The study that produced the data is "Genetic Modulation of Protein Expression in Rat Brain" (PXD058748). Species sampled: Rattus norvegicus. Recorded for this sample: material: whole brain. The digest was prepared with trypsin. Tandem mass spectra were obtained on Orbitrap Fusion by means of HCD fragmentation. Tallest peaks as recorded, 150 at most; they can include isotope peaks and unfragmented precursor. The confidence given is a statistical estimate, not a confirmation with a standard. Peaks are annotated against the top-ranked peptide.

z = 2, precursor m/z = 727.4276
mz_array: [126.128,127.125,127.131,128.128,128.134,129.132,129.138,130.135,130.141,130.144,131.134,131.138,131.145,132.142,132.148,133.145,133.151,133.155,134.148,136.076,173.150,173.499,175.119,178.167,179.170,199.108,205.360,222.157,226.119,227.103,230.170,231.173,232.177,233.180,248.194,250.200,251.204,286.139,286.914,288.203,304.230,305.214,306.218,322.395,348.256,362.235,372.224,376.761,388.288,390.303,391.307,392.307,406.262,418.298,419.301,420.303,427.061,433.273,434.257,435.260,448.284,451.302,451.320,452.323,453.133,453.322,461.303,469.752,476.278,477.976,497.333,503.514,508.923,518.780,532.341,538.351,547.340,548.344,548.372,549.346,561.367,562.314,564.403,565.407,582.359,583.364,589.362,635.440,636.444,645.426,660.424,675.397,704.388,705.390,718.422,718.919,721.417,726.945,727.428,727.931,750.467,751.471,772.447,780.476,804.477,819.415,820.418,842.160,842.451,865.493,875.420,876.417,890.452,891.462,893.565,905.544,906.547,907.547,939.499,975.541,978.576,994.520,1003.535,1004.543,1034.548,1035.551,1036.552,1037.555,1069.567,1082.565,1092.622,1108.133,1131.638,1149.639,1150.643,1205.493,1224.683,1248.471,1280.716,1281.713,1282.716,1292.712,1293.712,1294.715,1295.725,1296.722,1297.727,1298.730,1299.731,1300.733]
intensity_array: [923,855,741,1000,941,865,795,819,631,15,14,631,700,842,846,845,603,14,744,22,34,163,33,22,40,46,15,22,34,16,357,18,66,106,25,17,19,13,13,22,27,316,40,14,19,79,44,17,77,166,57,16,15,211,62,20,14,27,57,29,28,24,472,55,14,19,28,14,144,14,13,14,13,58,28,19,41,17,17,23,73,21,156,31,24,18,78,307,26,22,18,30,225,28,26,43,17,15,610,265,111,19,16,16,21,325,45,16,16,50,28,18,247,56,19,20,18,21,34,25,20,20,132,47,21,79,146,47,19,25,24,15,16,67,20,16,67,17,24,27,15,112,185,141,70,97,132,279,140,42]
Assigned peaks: 126.128 -> reporter, 127.125 -> reporter, 127.131 -> reporter, 128.128 -> reporter, 128.134 -> reporter, 129.132 -> reporter, 129.138 -> reporter, 130.135 -> reporter, 130.141 -> reporter, 130.144 -> reporter, 131.134 -> reporter, 131.138 -> reporter, 131.145 -> reporter, 132.142 -> reporter, 132.148 -> reporter, 133.145 -> reporter, 133.151 -> reporter, 133.155 -> reporter, 134.148 -> reporter, 305.214 -> tag ion, 306.218 -> tag ion isotope, 362.235 -> b1, 448.284 -> a2, 451.320 -> y1, 452.323 -> y1 isotope, 453.322 -> y1 2nd isotope, 476.278 -> b2, 561.367 -> a3, 564.403 -> y2, 565.407 -> y2 isotope, 589.362 -> b3, 635.440 -> y3, 636.444 -> y3 isotope, 704.388 -> b4, 705.390 -> b4 isotope, 718.422 -> precursor-H2O 2+, 718.919 -> precursor-NH3 2+, 727.428 -> precursor 2+, 727.931 -> precursor 2+ isotope, 750.467 -> y4, 751.471 -> y4 isotope, 819.415 -> b5, 820.418 -> b5 isotope, 865.493 -> y5, 890.452 -> b6, 891.462 -> b6 isotope, 975.541 -> a7, 978.576 -> y6, 1003.535 -> b7, 1004.543 -> b7 isotope, 1092.622 -> y7
Candidate: (tmtpro)-GNLDDALK(tmtpro) (confidence 0.99)
Modified residues: a TMTpro tag on the N-terminus and a TMTpro tag on K8
Formula: C51[13C]14H110N12[15N]4O20
Intensity explained: 79%
Bonds covered: 7 of 7
Taxon: Rattus norvegicus